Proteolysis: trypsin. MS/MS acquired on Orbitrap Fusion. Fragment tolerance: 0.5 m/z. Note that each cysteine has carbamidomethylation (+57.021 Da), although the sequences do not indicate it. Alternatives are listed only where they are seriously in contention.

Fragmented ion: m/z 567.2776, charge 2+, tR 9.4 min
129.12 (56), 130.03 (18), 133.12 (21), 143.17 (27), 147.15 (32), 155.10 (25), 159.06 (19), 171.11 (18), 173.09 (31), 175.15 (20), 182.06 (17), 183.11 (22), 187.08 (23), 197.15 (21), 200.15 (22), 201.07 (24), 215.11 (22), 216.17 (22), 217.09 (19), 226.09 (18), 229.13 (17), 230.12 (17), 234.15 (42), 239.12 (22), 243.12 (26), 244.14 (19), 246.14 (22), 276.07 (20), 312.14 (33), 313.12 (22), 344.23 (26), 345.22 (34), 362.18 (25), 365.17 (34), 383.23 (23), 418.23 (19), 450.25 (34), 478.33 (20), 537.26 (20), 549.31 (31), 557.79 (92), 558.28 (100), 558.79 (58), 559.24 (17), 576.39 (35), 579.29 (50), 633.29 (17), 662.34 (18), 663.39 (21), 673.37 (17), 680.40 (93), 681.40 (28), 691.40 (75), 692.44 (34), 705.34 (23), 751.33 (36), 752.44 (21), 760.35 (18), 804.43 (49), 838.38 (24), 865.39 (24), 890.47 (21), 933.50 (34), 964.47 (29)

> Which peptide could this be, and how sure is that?
(-17.03)-QIASATESTSR
Confidence in the match: 98%

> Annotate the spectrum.
prec-H2O++ at 558.28, y6+ at 680.40, y5+ at 579.29, y7+ at 751.33, b4-H2O+ at 365.17, y4+ at 450.25, y6+ M+1 at 681.40, y8+ at 838.38, b4+ at 383.23, y7+ M+1 at 752.44, a2+ at 197.15, b6-H2O+ at 537.26, y1+ at 175.15, y6-H2O+ at 662.34

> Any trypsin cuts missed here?
No, none.

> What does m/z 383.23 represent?
mz=383.23; ion=b4+; description=the first 4 residues (QIAS), charge 1+